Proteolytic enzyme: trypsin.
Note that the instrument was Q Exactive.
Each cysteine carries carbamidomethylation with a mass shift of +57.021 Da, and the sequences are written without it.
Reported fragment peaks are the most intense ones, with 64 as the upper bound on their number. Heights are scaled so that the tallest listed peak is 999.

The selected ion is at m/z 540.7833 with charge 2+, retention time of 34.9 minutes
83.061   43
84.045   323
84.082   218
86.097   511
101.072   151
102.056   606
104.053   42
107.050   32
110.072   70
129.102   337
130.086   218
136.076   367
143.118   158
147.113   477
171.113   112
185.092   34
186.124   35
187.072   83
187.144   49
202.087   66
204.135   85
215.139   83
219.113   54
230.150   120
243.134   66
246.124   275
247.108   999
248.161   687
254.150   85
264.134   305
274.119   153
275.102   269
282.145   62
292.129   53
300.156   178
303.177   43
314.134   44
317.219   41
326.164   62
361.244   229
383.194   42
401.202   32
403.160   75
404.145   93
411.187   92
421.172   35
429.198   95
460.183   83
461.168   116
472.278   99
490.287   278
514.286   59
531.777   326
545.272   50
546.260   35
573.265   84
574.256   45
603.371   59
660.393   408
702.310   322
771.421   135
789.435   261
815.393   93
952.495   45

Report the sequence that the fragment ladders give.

Precursor m/z = 540.7833, charge = 2+, neutral mass = 1079.552 Da.

The y-ion series, read from the C-terminus, with a start of 19.018 (water plus a proton):
y1 147.113: +128.095 = K
y2 248.161: +101.048 = T
y3 361.244: +113.083 = L/I
y4 490.287: +129.043 = E
y5 603.371: +113.084 = L/I
y6 660.393: +57.022 = G
y7 789.435: +129.042 = E
y8 952.495: +163.060 = Y
What remains between the final y ion and the whole peptide (MH+)? 128.06 = Q

b ions, from the N-terminus, starting at a proton (1.007):
b2 292.129: +291.122 = maybe Q + Y; order not shown
b3 421.172: +129.043 = E

Sequence matched: QYEGIEITK (theoretical mass 1079.550 Da). Note that the steps do not separate L from I.

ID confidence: 99%
Assignments: {"E-H2O immonium": 84.045, "K-NH3 immonium": 84.082, "L/I immonium": 86.097, "a1": 101.072, "E immonium": 102.056, "y1-H2O": 129.102, "y1-NH3": 130.086, "Y immonium": 136.076, "internal GI-CO": 143.118, "y1": 147.113, "internal GI": 171.113, "internal EG": 187.072, "internal IT-CO": 187.144, "internal IT": 215.139, "y2-H2O": 230.150, "internal IE": 243.134, "y2": 248.161, "a2": 264.134, "b2-H2O": 274.119, "b2-NH3": 275.102, "internal EGI-H2O": 282.145, "b2": 292.129, "internal EGI": 300.156, "y3": 361.244, "b3-H2O": 403.160, "b3-NH3": 404.145, "b3": 421.172, "internal EGIE": 429.198, "b4-H2O": 460.183, "b4-NH3": 461.168, "y4-H2O": 472.278, "y4": 490.287, "precursor-H2O 2+": 531.777, "b5-H2O": 573.265, "b5-NH3": 574.256, "y5": 603.371, "y6": 660.393, "b6-H2O": 702.310, "y7-H2O": 771.421, "y7": 789.435, "b7-H2O": 815.393, "y8": 952.495}